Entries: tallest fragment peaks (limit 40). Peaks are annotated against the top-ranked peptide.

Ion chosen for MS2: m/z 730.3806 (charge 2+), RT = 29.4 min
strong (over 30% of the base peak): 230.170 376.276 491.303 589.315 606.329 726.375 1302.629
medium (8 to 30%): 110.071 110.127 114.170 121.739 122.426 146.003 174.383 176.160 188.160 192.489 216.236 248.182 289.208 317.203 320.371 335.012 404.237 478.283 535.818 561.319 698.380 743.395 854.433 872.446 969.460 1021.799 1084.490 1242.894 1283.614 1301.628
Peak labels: cleaved tag = 230.170, y2 = 491.303, y1 = 376.276, y3 = 606.329, b4 = 589.315, b5 = 726.375, imm. H = 110.071, a5 = 698.380, b6 = 854.433, b7 = 969.460, a4 = 561.319, b1 = 317.203, b2 = 404.237, a1 = 289.208, b8 = 1084.490
Top candidate: (tmt)-SSGQHQN(deam)DK(tmt) (99%)
Monoisotopic mass: 1458.7469 Da
Error: -0.1 ppm
Explained intensity: 65%
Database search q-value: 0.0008
Organism: Homo sapiens
Neutral mass: 1458.747 Da
Residues the ladder does not order: G3-Q4

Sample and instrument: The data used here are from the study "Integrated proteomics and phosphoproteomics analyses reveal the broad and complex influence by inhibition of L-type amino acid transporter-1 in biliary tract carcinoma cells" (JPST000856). Origin (species): Homo sapiens. Sample details: strain: KKU-213; material: biliary tract cancer cells; extract: whole proteome. Enzyme used for proteolysis: trypsin. The instrument in this experiment was Q Exactive.